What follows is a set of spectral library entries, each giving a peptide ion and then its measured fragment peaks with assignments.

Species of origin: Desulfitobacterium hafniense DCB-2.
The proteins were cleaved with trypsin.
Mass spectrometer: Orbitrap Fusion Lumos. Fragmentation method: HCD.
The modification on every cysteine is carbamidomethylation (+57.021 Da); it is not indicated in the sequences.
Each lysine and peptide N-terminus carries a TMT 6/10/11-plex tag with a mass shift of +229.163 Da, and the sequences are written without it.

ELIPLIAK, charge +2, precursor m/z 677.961
106.993|0.014
110.071|0.028
136.076|0.016
136.381|0.015
145.656|0.014
167.170|0.014
167.208|0.016
167.222|0.014
173.150|0.043
176.160|0.014
176.191|0.013
178.253|0.232
183.149|0.089 = int. IP-CO
186.153|0.028
188.160|0.029
209.702|0.014
211.144|0.122 = int. IP
221.271|0.013
227.544|0.014
230.171|0.389 = intact tag
324.229|0.067 = int. LIP
331.219|0.182 = a1
355.212|0.013
358.210|0.018
358.230|0.017
359.214|0.582 = b1
376.277|0.245 = y1
395.266|0.019 = int. PLIA
444.303|0.204 = a2
447.314|0.323 = y2
453.512|0.014
471.315|0.028
472.298|0.944 = b2
472.335|0.016
524.310|0.017
557.388|0.182 = a3
560.399|0.174 = y3
585.383|0.657 = b3
612.410|0.048
615.419|0.046
673.483|0.075 = y4
682.436|0.044 = b4
750.409|0.022
752.525|0.018
767.521|0.021 = a5
770.536|1.000 = y5
789.428|0.015
795.520|0.113 = b5
821.573|0.014
823.479|0.015
883.620|0.084 = y6
899.680|0.017
908.605|0.054 = b6
979.638|0.021 = b7
996.706|0.069 = y7
1026.941|0.014
1058.988|0.015
1116.645|0.015
1124.560|0.015
1125.743|0.035
1150.213|0.015
1196.785|0.061
1197.785|0.092
1199.796|0.081
Certainty: 0.99